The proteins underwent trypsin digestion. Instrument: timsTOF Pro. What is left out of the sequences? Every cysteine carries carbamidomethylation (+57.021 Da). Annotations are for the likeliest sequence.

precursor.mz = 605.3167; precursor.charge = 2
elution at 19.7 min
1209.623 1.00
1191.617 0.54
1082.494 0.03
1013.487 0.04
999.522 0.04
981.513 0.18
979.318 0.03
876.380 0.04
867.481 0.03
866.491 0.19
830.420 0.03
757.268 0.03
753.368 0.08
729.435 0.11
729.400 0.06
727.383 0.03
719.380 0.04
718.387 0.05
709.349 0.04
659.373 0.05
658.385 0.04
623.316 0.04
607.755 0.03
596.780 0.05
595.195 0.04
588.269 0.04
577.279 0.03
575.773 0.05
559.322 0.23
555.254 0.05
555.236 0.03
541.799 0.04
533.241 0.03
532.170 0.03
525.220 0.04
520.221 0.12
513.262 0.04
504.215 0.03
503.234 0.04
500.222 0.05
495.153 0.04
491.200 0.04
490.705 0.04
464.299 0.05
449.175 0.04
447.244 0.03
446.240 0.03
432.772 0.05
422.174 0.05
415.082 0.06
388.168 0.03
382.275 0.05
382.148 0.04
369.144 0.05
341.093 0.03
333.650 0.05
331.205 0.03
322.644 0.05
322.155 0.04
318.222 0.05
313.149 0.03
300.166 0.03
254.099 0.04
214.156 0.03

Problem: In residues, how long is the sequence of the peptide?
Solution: Peptide length = 11 residues.

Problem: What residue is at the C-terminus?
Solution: Arginine (R)

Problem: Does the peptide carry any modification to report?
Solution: No, there is none to report.

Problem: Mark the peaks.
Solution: 300.166 is y(3)-17, 446.240 is y(4), 520.221 is b(5)-18, 559.322 is y(5), 729.435 is y(7), 866.491 is y(8), 981.513 is y(9)

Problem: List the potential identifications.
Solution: {"EVDHGLIEAAR": "confident, 99%"}